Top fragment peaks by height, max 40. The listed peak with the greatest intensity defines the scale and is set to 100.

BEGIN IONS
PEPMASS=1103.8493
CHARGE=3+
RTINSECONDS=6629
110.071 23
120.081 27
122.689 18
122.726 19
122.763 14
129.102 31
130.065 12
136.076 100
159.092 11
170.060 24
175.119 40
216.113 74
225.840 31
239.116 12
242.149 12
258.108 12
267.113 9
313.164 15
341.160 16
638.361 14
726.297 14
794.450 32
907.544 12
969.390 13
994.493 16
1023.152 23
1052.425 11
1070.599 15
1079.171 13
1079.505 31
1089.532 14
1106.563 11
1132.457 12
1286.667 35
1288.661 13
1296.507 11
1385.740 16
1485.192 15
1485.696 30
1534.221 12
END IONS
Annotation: 175.119 -> y1, 638.361 -> y5, 794.450 -> y7, 1070.599 -> y9, 1286.667 -> y11, 1385.740 -> y12, 1485.192 -> y25^2+, 341.160 -> b2, 969.390 -> b8, 1132.457 -> b9, 216.113 -> a1, 313.164 -> a2, 242.149 -> internal LQ, 258.108 -> internal QE, 120.081 -> Imm-F, 136.076 -> Imm-Y, 159.092 -> Imm-W, 1485.696 -> y25^2+ isotope
Best hit: (cam)-WPPDETGEYYMLQEQVSEYLGVTSFKR
Confidence: less likely

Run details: The sample was obtained from Homo sapiens. Sample conditions: strain: Expi293F; material: purified recombinant PBAF complex bound to acetylated nucleosome; treatment: DSS cross-linking with ADP-BeF3. Digestion protease: trypsin. Recorded with HCD fragmentation (instrument: Q Exactive).